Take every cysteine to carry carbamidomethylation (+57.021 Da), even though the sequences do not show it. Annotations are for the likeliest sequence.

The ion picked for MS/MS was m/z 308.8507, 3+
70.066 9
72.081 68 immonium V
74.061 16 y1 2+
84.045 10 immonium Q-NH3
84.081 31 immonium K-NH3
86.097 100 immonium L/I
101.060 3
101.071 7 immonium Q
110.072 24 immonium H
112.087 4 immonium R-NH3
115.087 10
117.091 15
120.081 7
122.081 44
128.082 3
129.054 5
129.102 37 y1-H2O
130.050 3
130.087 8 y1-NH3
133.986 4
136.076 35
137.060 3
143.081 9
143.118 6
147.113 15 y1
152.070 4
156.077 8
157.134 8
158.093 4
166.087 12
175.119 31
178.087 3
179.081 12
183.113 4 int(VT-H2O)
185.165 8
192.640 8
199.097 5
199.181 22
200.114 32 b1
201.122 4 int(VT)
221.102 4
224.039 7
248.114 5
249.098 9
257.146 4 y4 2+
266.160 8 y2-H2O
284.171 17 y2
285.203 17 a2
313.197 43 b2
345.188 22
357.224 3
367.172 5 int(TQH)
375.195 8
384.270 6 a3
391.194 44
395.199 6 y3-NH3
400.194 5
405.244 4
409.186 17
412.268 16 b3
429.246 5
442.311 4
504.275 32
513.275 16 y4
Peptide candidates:
- [+43.0058]-RLVTQHK 0.75
- something unlisted 0.25
Precursor neutral mass: 923.530 Da

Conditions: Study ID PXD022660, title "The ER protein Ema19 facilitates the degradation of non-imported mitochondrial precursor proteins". Species in the dataset: Chlamydomonas reinhardtii and Saccharomyces cerevisiae. Sample details: material: cell lysate; medium: full medium with 2% glucose; extract: GFP-Trap co-immunoprecipitation, on-bead tryptic digest. Proteolytic enzyme: trypsin. The instrument used was Q Exactive HF. Charge deconvolution was applied to those fragments whose charge was readable.